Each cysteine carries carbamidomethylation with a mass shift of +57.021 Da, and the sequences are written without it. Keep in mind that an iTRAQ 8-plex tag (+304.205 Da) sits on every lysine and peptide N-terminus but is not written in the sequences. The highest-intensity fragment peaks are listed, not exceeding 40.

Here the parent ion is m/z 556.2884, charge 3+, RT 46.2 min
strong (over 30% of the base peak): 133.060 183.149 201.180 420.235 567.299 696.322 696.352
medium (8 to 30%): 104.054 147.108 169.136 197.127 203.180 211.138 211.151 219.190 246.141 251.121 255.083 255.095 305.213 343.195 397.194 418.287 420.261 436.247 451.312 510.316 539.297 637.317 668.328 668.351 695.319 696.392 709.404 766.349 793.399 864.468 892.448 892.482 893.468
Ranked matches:
  DFEPVLSMTPLN | secure, 99%
Elemental formula: C68[13C]7H119N16[15N]O23S | Calculated mass: 1665.8591 Da | Cleavages seen: 8 of 11 | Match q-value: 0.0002 | Precursor neutral mass: 1665.843 Da | Order not shown by the fragments: L6-T9
Matched peaks: 104.05 M immonium; 133.06 y1+; 197.13 int PV; 246.14 y2+; 305.21 tag ion; 343.20 y3+; 420.24 b1+; 567.30 b2+; 668.35 a3+; 696.35 b3+; 793.40 b4+; 864.47 a5+; 892.48 b5+

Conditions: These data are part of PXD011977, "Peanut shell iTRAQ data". Material from Arachis hypogaea was analysed. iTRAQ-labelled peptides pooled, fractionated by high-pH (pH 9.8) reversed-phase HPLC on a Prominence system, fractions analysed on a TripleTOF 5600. Conditions of this sample: run type: fraction series; material: shell; extract: high-pH reversed-phase peptide fraction; itraq channels: mixed treatment conditions. Proteins were proteolysed with trypsin. Data acquired on TripleTOF 5600.